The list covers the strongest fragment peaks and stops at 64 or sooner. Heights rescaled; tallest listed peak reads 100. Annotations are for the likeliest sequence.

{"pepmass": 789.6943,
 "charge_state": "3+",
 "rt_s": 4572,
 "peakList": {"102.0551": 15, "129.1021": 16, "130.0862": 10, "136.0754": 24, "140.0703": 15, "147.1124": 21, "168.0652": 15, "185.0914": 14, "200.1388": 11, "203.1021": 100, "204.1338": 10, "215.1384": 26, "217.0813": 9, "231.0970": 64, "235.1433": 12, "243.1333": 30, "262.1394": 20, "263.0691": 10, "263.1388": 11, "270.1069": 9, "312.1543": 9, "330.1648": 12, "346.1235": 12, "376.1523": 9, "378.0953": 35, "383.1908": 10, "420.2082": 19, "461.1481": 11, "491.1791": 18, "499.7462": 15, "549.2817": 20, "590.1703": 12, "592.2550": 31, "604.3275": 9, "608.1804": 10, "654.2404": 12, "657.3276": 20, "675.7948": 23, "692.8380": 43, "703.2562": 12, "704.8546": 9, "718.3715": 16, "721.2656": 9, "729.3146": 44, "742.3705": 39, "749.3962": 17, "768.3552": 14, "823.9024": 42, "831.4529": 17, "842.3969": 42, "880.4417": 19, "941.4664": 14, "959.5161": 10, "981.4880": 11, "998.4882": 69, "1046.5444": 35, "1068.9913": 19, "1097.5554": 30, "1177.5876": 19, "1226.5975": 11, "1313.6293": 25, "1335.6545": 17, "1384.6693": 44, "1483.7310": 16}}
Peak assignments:
| m/z | ion |
|---|---|
| 203.1021 | a2 |
| 998.4882 | y9 |
| 231.0970 | b2 |
| 1384.6693 | y13 |
| 729.3146 | y6 |
| 692.8380 | y13 2+ |
| 823.9024 | y15 2+ |
| 842.3969 | y7 |
| 742.3705 | y14 2+ |
| 378.0953 | internal DDM(ox) |
| 592.2550 | y5 |
| 1097.5554 | y10 |
| 1313.6293 | y12 |
| 136.0754 | immonium Y |
| 147.1124 | y1 |
| 549.2817 | y10 2+ |
| 262.1394 | y2 |
| 1068.9913 | y19 2+ |
| 880.4417 | y16 2+ |
| 491.1791 | internal DDM(ox)L |
| 1483.7310 | y14 |
| 129.1021 | y1-H2O |
| 102.0551 | immonium E |
| 499.7462 | y9 2+ |
| 768.3552 | precursor-CH4SO 3+ |
| 941.4664 | y8 |
| 235.1433 | internal YV-CO |
| 346.1235 | b3 |
| 703.2562 | b6-H2O |
| 590.1703 | b5-H2O |
| 1226.5975 | y11 |
| 263.1388 | internal YV |
| 461.1481 | b4 |
| 130.0862 | y1-NH3 |
| 263.0691 | internal DM(ox) |
| 608.1804 | b5 |
| 217.0813 | internal SE |
| 721.2656 | b6 |
| 376.1523 | internal DM(ox)L |
Sequences that fit: {"TEDDM(ox)LYVASEVGVLHSNEDK": "99%"}
Chemical formula: C99H155N25O40S
Monoisotopic mass: 2366.0584 Da
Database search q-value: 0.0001
Neutral mass: 2366.061 Da
Stretches of unproven order: T1-E2, S17-E19

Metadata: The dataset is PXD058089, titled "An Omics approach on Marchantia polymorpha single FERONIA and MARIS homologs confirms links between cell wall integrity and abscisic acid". Material from Marchantia polymorpha was analysed. Sample details: run type: fraction series; material: thallus with rhizoids; pooled conditions: Tak-1, Tak-2, Mpfer-1, Mpmri-1; extract: strong cation exchange fractionation; fraction: SCX fraction 5. The peptides result from digestion with trypsin. MS/MS on Q Exactive Plus, fragmentation by HCD.